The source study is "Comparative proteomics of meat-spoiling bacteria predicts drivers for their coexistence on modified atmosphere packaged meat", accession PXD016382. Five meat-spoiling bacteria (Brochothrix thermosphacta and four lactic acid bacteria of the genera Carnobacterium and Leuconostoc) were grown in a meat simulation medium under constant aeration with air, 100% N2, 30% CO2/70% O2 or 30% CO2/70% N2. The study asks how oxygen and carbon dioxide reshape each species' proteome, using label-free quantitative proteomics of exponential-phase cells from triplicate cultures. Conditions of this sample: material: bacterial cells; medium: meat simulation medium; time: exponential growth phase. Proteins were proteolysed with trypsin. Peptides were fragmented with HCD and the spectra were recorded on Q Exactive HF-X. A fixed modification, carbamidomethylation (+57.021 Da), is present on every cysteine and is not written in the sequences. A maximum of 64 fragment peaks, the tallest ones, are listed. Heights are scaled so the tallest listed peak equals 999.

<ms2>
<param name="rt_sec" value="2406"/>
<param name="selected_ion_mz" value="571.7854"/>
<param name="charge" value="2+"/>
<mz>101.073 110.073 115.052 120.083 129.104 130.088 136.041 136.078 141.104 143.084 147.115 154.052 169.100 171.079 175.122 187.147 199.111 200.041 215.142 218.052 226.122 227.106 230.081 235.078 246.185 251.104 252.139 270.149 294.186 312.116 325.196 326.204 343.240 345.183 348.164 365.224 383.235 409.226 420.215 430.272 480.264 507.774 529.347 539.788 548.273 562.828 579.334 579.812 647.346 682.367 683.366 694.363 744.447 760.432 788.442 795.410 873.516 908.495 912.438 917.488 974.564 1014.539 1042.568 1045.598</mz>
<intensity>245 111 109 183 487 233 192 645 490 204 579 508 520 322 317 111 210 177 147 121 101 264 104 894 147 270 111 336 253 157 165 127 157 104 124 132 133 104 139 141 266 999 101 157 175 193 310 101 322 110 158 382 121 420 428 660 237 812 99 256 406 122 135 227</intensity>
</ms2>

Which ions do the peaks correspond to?
- 175.12: y1
- 409.23: y3
- 480.26: y4
- 579.33: y5
- 694.36: y6
- 795.41: y7
- 908.50: y8
- 235.08: b2
- 348.16: b3
- 171.08: b2-CH4SO
- 539.79: p-CH4SO++
- 136.08: Imm-Y

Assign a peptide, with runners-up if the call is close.
SM[Oxidation]LTDVAAYR - 99%

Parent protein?
PF03932 family protein CutC (cutC, A0A1D2LQ14, Brochothrix thermosphacta), residues 76 to 85.

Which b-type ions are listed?
b2 and b3.

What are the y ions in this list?
y1, y3, y4, y5, y6, y7 and y8.

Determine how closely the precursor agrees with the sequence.
Calculated m/z 571.7792 implies an error of +10.9 ppm.